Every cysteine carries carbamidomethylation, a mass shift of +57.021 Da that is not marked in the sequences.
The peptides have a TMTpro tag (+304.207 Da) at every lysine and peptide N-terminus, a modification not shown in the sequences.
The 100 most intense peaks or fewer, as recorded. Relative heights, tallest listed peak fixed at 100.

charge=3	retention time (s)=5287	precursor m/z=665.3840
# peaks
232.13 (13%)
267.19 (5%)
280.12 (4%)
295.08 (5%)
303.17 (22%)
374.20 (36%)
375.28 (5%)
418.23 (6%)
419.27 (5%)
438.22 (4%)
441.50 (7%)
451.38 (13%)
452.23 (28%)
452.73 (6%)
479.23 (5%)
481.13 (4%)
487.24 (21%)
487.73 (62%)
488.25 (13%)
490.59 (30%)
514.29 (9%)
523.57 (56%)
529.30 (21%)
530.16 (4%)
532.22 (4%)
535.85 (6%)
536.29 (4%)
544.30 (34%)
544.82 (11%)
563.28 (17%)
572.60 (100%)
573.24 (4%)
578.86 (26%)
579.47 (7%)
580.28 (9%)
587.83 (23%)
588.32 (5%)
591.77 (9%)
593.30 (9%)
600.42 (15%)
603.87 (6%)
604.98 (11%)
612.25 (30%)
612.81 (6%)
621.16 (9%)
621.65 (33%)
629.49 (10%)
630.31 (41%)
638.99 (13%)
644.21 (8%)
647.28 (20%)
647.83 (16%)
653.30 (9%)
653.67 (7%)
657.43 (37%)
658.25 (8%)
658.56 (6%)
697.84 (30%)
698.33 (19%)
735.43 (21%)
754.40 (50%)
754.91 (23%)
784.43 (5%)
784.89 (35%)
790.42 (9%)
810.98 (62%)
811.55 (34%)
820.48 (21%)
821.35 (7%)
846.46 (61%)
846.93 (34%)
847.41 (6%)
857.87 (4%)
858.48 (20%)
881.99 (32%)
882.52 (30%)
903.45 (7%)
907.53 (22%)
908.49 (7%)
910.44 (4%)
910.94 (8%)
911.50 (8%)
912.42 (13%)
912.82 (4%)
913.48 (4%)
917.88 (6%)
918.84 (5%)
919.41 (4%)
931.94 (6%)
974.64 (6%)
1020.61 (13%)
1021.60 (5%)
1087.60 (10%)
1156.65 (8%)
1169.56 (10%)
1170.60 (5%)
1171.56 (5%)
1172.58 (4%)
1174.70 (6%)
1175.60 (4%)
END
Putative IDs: {"NISGNLALSYGLIAAGR": "probable"}
Molecular formula: C82[13C]7H149N23[15N]2O26
Monoisotopic mass: 1993.1281 Da
Precursor mass error: +1.0 ppm
Bond coverage: 11 of 16
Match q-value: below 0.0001
Precursor neutral mass: 1993.130 Da
Residues the ladder does not order: N1-N5, G16-R17
Fragment matches: 232.13 = y2 | 303.17 = y3 | 374.20 = y4 | 375.28 = y4 13C | 487.24 = y5 | 514.29 = b2-18 | 544.30 = b8^2+ | 578.86 = b9-18^2+ | 587.83 = b9^2+ | 600.42 = y6 | 657.43 = y7 | 658.25 = y7 13C | 697.84 = b11^2+ | 754.40 = b12^2+ | 790.42 = b5 | 810.98 = b13^2+ | 820.48 = y8 | 821.35 = y8 13C | 846.46 = b14^2+ | 881.99 = b15^2+ | 903.45 = b6 | 907.53 = y9 | 908.49 = y9 13C | 974.64 = b7 | 1020.61 = y10 | 1021.60 = y10 13C | 1087.60 = b8 | 1156.65 = b9-18 | 1174.70 = b9 | 1175.60 = b9 13C

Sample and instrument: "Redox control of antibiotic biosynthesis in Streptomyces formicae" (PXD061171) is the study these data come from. Organism(s): Streptomyces formicae. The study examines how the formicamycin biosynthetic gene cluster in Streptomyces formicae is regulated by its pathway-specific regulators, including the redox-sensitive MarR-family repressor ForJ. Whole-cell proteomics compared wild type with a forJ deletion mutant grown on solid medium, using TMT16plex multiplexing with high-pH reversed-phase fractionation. Sample conditions: material: whole-cell biomass; medium: SFM agar; time: 5 days growth. Protease for the digest: trypsin. Setup: Orbitrap Eclipse, CID. Fragment m/z values are accurate only to about 0.5.